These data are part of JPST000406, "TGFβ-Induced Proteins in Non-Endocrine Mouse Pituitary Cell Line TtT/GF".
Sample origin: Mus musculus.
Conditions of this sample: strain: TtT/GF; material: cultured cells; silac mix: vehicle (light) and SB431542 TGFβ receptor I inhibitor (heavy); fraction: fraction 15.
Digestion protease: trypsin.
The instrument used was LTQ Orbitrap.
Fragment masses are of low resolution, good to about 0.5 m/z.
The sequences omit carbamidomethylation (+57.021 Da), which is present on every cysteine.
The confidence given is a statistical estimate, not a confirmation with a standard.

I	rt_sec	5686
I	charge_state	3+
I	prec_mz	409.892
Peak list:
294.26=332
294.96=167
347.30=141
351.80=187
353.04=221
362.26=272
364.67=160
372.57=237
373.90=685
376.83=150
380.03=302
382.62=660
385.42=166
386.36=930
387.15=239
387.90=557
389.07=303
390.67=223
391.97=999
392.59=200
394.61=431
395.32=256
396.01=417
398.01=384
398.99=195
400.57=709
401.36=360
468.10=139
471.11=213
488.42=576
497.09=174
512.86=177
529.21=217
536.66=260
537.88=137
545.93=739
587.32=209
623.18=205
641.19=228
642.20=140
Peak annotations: y5 = 587.32, y5^2+ = 294.26, y6^2+ +D = 351.80, y10^2+ = 545.93, b6 = 641.19
Candidate: HPGSFDVVHVK(+6.02), near certain, 99%
Modifications: a heavy SILAC label on K11
Chemical formula: C50[13C]6H84N16O15
Intensity explained: 13%
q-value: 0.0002